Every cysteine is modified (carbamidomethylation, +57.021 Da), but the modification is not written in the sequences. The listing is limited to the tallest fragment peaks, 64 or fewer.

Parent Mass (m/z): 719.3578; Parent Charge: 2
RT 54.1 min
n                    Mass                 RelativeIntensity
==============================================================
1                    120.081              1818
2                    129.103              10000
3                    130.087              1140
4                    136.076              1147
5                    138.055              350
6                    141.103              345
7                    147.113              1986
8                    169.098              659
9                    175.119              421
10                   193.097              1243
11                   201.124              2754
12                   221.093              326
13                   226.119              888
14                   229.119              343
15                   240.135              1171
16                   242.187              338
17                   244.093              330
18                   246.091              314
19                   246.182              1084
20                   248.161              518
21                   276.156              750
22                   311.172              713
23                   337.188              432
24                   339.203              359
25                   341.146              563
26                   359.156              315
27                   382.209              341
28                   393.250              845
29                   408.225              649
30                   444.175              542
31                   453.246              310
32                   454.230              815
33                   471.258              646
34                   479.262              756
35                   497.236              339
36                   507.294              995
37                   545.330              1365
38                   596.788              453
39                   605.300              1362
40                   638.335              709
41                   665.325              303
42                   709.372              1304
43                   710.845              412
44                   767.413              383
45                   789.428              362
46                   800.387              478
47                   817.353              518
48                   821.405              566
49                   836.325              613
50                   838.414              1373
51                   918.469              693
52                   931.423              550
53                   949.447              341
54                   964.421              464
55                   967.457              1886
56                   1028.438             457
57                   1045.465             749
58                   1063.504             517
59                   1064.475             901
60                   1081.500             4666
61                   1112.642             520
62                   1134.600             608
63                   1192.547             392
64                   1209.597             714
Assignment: DLKNEEAMNFVK (confidence 99%)
Mods: none; Calculated monoisotopic mass: 1436.6970 Da; Precursor mass error: +2.8 ppm; Bonds covered: 10 of 11; Peptide ends: one end was not made by the enzyme; Stretches of unproven order: D1-L2
Fragment annotation:
120.081 → imm F
129.103 → y1-H2O
130.087 → y1-NH3
147.113 → y1
201.124 → a2
229.119 → b2
242.187 → int. LK
244.093 → int. NE
246.091 → int. MN
246.182 → y2
339.203 → b3-H2O
393.250 → y3
444.175 → int. NEEA
453.246 → b4-H2O
454.230 → b4-NH3
471.258 → b4
507.294 → y4
596.788 → y10-NH3^2+
605.300 → y10^2+
638.335 → y5
709.372 → y6
710.845 → parent-NH3^2+
800.387 → b7
838.414 → y7
931.423 → b8
949.447 → y8-H2O
967.457 → y8
1028.438 → b9-NH3
1045.465 → b9
1064.475 → y9-NH3
1081.500 → y9
1209.597 → y10

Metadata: Digested with trypsin. Instrument used: Orbitrap Fusion Lumos. Fragmentation used: HCD.